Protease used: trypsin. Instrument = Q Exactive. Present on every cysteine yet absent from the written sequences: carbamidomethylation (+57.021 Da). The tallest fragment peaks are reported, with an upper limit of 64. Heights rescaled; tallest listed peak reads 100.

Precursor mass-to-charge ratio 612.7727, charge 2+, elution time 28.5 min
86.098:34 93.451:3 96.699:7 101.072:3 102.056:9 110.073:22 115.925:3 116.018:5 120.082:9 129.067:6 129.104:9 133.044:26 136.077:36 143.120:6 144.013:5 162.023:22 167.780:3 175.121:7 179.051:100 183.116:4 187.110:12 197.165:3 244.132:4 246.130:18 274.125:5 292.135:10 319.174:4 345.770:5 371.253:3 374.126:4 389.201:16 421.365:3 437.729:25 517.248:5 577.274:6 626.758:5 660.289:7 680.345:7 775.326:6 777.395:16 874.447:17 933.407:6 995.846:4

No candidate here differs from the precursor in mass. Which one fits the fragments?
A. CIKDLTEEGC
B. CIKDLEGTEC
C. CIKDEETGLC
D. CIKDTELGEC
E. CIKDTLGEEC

Option C, CIKDEETGLC.

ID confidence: confident, 99%
Annotation: 179.051 [y1], 86.098 [imm. L/I], 133.044 [a1], 246.130 [a2], 292.135 [y2], 102.056 [imm. E], 933.407 [b8], 517.248 [b4], 274.125 [b2], 244.132 [int. KD]